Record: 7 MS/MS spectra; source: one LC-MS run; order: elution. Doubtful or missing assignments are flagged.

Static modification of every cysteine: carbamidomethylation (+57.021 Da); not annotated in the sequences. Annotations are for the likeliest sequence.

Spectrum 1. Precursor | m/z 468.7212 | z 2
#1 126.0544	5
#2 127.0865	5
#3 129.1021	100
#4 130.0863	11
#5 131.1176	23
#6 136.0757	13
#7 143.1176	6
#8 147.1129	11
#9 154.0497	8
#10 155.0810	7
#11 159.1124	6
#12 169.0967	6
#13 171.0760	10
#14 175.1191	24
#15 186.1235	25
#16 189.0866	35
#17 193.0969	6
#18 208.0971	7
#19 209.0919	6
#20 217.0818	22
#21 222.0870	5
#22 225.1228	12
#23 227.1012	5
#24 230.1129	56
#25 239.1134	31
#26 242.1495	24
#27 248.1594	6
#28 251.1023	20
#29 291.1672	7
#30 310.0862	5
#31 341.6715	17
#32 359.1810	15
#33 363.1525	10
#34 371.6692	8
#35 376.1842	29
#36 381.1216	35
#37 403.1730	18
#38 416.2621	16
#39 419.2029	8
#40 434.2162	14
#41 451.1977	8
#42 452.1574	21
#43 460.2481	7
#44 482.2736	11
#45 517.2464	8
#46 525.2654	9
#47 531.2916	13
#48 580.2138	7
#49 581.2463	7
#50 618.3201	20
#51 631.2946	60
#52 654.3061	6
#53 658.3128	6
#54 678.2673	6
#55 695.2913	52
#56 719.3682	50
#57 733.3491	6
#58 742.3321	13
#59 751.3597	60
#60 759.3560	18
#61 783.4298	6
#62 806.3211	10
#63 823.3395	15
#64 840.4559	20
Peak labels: 175.1191 y1, 434.2162 y3, 581.2463 y4, 695.2913 y5, 823.3395 y6, 242.1495 b2, 359.1810 y2-H2O, 631.2946 y5-CH4SO, 678.2673 y5-NH3, 759.3560 y6-CH4SO, 806.3211 y6-NH3, 225.1228 b2-NH3
Assignment: IQNM(+15.99)GW(+15.99)R (prob. 40%)

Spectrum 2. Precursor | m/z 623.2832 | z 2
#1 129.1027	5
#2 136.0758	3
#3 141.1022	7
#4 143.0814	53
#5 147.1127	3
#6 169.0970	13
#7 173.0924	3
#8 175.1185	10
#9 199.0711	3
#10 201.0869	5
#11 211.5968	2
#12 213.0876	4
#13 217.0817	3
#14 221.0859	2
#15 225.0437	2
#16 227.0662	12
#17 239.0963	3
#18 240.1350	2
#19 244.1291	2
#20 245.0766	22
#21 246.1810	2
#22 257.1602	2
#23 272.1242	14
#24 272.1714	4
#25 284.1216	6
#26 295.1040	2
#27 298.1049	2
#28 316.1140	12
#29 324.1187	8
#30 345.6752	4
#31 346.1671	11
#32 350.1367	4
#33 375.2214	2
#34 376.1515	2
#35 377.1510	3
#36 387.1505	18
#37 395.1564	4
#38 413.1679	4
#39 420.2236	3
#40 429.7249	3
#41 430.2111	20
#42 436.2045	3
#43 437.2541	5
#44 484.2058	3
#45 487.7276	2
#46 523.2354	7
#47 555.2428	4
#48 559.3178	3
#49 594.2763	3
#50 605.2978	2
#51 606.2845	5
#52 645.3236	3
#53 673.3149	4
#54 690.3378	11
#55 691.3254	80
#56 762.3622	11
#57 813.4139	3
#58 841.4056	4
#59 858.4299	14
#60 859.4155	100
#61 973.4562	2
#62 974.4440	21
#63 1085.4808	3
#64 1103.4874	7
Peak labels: 147.1127 y1, 436.2045 y4, 523.2354 y5, 594.2763 y6, 691.3254 y7, 346.1671 y7++, 762.3622 y8, 859.4155 y9, 430.2111 y9++, 974.4440 y10, 487.7276 y10++, 1103.4874 y11, 143.0814 b2, 272.1242 b3, 387.1505 b4, 484.2058 b5, 555.2428 b6, 129.1027 y1-H2O, 673.3149 y7-H2O, 841.4056 y9-H2O, 1085.4808 y11-H2O, 244.1291 a3, 141.1022 int. PA-CO, 169.0970 int. PA, 173.0924 int. AE-CO, 201.0869 int. AE, 213.0876 int. DP, 217.0817 int. ED-CO, 227.0662 int. ED-H2O, 240.1350 int. APA, 245.0766 int. ED, 284.1216 int. DPA, 298.1049 int. AED-H2O, 316.1140 int. AED, 413.1679 int. AEDP
Assignment: AAEDPAPASSSS(+27.99)K (prob. 65%) or AAEDPAPASSS(+27.99)SK (prob. 10%) or AAEDPAPASS(+27.99)SSK (prob. 10%)

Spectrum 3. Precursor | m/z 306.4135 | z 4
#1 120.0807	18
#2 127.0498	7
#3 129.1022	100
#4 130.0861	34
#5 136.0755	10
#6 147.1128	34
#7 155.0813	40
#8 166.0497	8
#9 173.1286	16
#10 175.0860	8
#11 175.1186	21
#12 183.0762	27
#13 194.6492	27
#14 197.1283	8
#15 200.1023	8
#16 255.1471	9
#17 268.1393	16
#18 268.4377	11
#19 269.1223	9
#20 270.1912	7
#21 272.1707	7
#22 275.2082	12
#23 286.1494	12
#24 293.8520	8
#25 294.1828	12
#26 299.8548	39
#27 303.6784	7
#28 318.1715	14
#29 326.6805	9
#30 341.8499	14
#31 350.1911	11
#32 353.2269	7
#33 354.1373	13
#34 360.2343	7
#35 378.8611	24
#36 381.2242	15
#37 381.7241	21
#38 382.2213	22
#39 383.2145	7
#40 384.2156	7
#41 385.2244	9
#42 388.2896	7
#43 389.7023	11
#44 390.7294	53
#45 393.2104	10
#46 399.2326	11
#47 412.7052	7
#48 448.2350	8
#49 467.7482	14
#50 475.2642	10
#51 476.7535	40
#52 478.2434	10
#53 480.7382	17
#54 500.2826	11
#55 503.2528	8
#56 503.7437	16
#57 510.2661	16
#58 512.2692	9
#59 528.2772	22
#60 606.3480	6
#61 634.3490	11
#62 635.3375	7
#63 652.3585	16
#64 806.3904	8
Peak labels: 147.1128 y1, 294.1828 y2, 652.3585 y4, 326.6805 y4++, 390.7294 y5++, 448.2350 y6++, 476.7535 y7++, 318.1715 y7+++, 512.2692 y8++, 341.8499 y8+++, 200.1023 b2, 286.1494 b6++, 129.1022 y1-H2O, 130.0861 y1-NH3, 478.2434 y3-H2O, 634.3490 y4-H2O, 635.3375 y4-NH3, 382.2213 y5-NH3++, 467.7482 y7-H2O++, 183.0762 b2-NH3, 120.0807 immonium F
Assignment: AQAGDKRW(+15.99)FK (prob. 75%)

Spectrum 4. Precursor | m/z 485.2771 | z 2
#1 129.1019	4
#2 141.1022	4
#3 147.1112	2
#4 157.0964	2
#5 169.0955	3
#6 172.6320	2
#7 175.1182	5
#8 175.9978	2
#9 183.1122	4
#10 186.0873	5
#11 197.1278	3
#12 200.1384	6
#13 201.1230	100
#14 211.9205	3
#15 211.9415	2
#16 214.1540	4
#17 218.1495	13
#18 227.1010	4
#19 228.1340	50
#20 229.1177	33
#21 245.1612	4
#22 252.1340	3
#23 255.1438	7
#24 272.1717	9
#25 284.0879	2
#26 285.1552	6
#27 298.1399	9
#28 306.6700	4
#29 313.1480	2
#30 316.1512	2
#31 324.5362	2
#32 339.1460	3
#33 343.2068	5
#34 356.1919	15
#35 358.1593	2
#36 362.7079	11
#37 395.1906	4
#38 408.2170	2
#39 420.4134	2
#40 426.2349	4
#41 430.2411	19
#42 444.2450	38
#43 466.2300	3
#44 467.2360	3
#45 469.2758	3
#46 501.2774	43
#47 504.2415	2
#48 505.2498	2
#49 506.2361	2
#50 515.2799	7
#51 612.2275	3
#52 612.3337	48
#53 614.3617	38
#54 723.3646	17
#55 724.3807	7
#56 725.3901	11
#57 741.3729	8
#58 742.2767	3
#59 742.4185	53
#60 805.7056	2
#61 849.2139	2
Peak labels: 175.1182 y1, 272.1717 y2, 343.2068 y3, 430.2411 y4, 501.2774 y5, 614.3617 y6, 742.4185 y7, 228.1340 b2, 356.1919 b3, 469.2758 b4, 255.1438 y2-NH3, 725.3901 y7-NH3, 362.7079 y7-H2O++, 200.1384 a2, 141.1022 int. AP-CO, 169.0955 int. AP, 285.1552 int. K(+27.99)Q
Assignment: AK(+27.99)QIASAPR (prob. 70%) or (+27.99)-AKQIASAPR (prob. 20%)

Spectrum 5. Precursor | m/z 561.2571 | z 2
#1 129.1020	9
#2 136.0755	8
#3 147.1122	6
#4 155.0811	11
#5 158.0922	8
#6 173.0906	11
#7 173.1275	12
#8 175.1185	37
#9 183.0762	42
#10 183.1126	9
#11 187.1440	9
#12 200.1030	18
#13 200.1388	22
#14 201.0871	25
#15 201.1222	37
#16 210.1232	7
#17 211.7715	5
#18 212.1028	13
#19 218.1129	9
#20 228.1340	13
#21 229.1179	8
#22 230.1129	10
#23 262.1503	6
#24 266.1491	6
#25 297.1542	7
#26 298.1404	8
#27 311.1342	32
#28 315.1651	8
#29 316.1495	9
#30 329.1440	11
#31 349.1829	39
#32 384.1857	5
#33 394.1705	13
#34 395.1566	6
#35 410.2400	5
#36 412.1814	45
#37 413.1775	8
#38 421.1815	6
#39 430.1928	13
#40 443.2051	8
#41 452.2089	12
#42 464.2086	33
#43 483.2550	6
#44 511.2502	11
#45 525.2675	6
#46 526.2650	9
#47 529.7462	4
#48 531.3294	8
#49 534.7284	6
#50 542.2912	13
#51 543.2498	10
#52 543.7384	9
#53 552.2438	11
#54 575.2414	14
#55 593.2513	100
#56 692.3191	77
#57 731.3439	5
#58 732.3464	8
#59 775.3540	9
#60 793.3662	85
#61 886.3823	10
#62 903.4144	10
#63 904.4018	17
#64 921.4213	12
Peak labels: 175.1185 y1, 262.1503 y2, 349.1829 y3, 464.2086 y4, 593.2513 y5, 692.3191 y6, 793.3662 y7, 921.4213 y8, 201.0871 b2, 329.1440 b3, 430.1928 b4, 158.0922 y1-NH3, 575.2414 y5-H2O, 775.3540 y7-H2O, 903.4144 y8-H2O, 904.4018 y8-NH3, 452.2089 y8-H2O++, 183.0762 b2-H2O, 311.1342 b3-H2O, 412.1814 b4-H2O, 511.2502 b5-H2O, 173.0906 a2, 173.1275 int. TV-CO, 183.1126 int. TV-H2O, 201.1222 int. TV, 212.1028 int. TQ-H2O, 229.1179 int. VE, 230.1129 int. TQ
Assignment: (+27.99)-ATQTVEDSSR (prob. 85%)

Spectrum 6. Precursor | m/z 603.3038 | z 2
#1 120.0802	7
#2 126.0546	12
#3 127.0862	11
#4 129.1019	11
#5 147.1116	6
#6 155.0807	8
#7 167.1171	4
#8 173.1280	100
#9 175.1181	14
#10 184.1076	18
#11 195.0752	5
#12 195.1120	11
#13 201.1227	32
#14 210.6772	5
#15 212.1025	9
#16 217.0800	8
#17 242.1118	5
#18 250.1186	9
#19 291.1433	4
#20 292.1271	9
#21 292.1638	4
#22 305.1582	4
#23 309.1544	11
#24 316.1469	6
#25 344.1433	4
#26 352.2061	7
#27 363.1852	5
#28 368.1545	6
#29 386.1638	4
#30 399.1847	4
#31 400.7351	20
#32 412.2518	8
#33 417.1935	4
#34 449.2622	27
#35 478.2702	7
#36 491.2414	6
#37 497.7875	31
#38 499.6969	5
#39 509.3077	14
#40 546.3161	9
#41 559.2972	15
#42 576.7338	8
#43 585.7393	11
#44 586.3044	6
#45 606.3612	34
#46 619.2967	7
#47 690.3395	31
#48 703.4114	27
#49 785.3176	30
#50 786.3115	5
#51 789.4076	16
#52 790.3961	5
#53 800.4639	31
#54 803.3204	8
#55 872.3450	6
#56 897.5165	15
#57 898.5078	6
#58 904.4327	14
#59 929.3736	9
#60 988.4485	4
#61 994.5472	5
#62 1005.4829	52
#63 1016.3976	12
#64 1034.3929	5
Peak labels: 147.1116 y1, 363.1852 y3, 491.2414 y4, 619.2967 y5, 690.3395 y6, 789.4076 y7, 904.4327 y8, 1005.4829 y9, 201.1227 b2, 417.1935 b4, 129.1019 y1-H2O, 988.4485 y9-NH3, 399.1847 b4-H2O, 173.1280 a2, 316.1469 int. VTD
Assignment: TVTDVAQQTS(+27.99)K (prob. 65%) or TVTDVAQQT(+27.99)SK (prob. 25%)

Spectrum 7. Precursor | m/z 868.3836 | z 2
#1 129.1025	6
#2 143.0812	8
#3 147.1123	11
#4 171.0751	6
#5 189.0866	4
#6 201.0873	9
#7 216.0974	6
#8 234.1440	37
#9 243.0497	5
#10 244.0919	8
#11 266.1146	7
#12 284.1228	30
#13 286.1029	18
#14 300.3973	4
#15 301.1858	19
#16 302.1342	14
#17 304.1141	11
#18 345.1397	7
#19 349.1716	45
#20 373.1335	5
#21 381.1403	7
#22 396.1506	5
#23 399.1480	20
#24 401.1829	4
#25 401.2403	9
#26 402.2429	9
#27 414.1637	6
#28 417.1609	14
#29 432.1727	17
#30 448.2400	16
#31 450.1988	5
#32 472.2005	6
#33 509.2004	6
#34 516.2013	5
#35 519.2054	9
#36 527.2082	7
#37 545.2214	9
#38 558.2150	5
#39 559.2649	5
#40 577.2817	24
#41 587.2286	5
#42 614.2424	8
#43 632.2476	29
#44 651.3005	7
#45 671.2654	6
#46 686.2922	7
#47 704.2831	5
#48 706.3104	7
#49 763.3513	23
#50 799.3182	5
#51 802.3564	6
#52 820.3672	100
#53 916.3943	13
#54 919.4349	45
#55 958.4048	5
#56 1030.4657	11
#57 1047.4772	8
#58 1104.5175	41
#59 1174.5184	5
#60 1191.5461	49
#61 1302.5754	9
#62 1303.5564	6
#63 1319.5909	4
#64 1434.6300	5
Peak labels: 147.1123 y1, 234.1440 y2, 349.1716 y3, 448.2400 y4, 577.2817 y5, 763.3513 y7, 820.3672 y8, 919.4349 y9, 1104.5175 y11, 1191.5461 y12, 1434.6300 y14, 201.0873 b2, 302.1342 b3, 417.1609 b4, 545.2214 b5, 632.2476 b6, 916.3943 b9, 129.1025 y1-H2O, 802.3564 y8-H2O, 1030.4657 y10-NH3, 1174.5184 y12-NH3, 1302.5754 y13-NH3, 651.3005 y13-H2O++, 284.1228 b3-H2O, 399.1480 b4-H2O, 527.2082 b5-H2O, 614.2424 b6-H2O, 671.2654 b7-H2O, 799.3182 b8-H2O, 171.0751 int. ST-H2O, 189.0866 int. ST, 216.0974 int. QS, 244.0919 int. DQ, 286.1029 int. STD-H2O, 304.1141 int. STD, 345.1397 int. TDQ, 373.1335 int. GGEE, 432.1727 int. STDQ
Assignment: (+42.01)-ASTDQSGQVGGEEVDSK (prob. 75%)

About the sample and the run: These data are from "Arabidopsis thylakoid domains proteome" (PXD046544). The sample analysed here came from Arabidopsis thaliana. Experimental condition: strain: Col-0; genotype: wild type; material: thylakoid grana fraction. Digest: trypsin. How were the spectra acquired? On Q Exactive, using HCD.